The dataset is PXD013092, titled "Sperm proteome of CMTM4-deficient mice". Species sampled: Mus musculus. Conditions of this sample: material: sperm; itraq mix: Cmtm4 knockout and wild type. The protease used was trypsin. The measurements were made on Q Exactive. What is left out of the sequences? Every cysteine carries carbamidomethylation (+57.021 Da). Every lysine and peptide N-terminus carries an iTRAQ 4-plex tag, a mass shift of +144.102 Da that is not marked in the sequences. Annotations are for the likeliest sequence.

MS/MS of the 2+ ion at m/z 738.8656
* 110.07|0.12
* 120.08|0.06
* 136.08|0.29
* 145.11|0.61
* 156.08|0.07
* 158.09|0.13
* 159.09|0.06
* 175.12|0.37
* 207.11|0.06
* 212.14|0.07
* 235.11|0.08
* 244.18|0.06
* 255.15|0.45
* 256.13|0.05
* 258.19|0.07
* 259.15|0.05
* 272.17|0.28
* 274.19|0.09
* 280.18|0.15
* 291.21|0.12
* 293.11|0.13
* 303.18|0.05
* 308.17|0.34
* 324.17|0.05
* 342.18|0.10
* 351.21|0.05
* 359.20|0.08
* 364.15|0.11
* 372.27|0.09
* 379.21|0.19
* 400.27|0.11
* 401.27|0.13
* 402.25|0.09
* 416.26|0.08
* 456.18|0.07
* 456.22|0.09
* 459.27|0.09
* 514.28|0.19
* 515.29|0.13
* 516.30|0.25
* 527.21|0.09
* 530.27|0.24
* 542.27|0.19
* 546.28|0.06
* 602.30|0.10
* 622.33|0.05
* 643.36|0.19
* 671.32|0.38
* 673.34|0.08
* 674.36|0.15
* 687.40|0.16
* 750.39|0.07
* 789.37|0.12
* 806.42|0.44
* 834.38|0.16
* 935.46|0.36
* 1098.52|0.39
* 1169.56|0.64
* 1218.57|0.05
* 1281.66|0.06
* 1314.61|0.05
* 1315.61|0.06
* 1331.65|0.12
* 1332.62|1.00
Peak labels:
  175.12 y1 +R
  272.17 y2 +P
  359.20 y3 +S
  530.27 y5 +GN
  643.36 y6 +L
  806.42 y7 +Y
  935.46 y8 +E
  1098.52 y9 +Y
  1169.56 y10 +A
  308.17 b1 +Y
  379.21 b2 +A
  542.27 b3 +Y
  671.32 b4 +E
  834.38 b5 +Y
  158.09 y1-NH3
  255.15 y2-NH3
  342.18 y3-NH3
  456.22 y4-NH3
  280.18 a1
  351.21 a2
  514.28 a3
  207.11 internal-AY-CO
  235.11 internal-AY
  293.11 internal-YE
  364.15 internal-AYE
  456.18 internal-YEY
  527.21 internal-AYEY
  136.08 immonium Y
  145.11 intact tag
Proposed peptides:
- YAYEYLGNSPR (confidence 99%)
Modified residues: only the fixed ones; Elemental formula: C65[13C]3H97N16[15N]O20; Calculated mass: 1475.7167 Da; Precursor mass error: -0.0 ppm; Explained intensity: 63%; Measured neutral mass: 1475.717 Da